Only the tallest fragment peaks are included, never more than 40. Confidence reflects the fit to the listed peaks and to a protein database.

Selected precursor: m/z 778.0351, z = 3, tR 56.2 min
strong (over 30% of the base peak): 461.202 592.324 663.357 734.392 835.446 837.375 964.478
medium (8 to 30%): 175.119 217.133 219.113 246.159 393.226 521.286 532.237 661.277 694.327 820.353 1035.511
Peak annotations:
y(1) +R: 175.119
y(2) +A: 246.159
y(3) +F: 393.226
y(4) +Q: 521.286
y(5) +A: 592.324
y(6) +A: 663.357
y(7) +A: 734.392
y(8) +T: 835.446
y(9) +E: 964.478
y(10) +A: 1035.511
b(2) +FA: 219.113
b(7): 837.375
b(7)-NH3: 820.353
int(PFTD): 461.202
int(PFTDA): 532.237
Best candidate: FADEFNLPFTDAETAAAQFAR 0.99
Elemental formula: C106H150N26O34; Theoretical neutral mass: 2331.0808 Da; Precursor error: +1.2 ppm; Explained intensity: 93%; Backbone bonds with an ion: 12 of 20; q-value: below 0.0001; From protein: Monooxygenase (RAM_11020, A0A9R0U7I3); Position in protein: 192-212; Species: Amycolatopsis mediterranei; Neutral mass: 2331.083 Da; Stretches of unproven order: F1-A2, D3-L7, P8-D11

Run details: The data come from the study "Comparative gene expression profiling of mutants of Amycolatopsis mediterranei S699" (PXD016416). Sample: Amycolatopsis mediterranei S699. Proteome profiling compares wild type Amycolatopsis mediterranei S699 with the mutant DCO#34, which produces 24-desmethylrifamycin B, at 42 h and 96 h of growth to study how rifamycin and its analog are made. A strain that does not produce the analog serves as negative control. Proteolytic enzyme: trypsin. Recorded on Q Exactive.